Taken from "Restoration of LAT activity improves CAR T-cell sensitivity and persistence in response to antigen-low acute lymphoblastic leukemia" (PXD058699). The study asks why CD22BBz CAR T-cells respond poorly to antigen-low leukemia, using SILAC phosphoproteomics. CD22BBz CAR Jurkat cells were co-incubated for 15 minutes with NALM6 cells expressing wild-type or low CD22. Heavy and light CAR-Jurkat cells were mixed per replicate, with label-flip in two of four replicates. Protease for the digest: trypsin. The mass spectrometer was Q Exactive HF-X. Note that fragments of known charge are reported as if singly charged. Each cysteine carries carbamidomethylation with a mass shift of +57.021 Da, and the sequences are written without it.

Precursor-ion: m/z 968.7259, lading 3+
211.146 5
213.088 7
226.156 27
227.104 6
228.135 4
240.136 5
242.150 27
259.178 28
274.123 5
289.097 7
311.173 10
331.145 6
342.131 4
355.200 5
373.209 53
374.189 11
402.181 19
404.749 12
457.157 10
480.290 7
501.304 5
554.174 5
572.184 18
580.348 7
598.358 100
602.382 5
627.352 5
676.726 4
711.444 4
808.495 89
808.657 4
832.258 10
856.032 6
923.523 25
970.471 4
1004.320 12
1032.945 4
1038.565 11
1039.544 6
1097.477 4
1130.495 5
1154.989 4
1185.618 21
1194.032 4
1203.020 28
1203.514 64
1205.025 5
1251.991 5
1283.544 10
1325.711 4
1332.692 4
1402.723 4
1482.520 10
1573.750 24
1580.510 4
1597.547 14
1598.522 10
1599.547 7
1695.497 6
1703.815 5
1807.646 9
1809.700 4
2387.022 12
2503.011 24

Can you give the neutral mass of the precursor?
In daltons, 2903.156, from (m/z − 1.00728) × 3.

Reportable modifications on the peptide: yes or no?
Yes, as follows: phosphorylation on S14.

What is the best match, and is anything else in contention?
- AGLCPDEDDMEGDS(ph)FFDDPIPKPEK - confident, 99%

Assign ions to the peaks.
211.146 = PI internal, 213.088 = PD internal, 226.156 = PK internal, 227.104 = PE internal, 242.150 = b3, 274.123 = LC internal, 331.145 = GLC internal, 342.131 = PDE internal, 355.200 = y3-H2O, 373.209 = y3, 374.189 = a4, 402.181 = b4, 404.749 = y7++, 457.157 = PDED internal, 501.304 = y4, 572.184 = PDEDD internal, 580.348 = y5-H2O, 598.358 = y5, 711.444 = y6, 808.495 = y7, 923.523 = y8, 1185.618 = y10, 1203.020 = y21-H3PO4++, 1203.514 = y21-H3PO4++ isotope, 1251.991 = y21++, 1332.692 = y11, 1573.750 = y14-H3PO4, 2503.011 = y21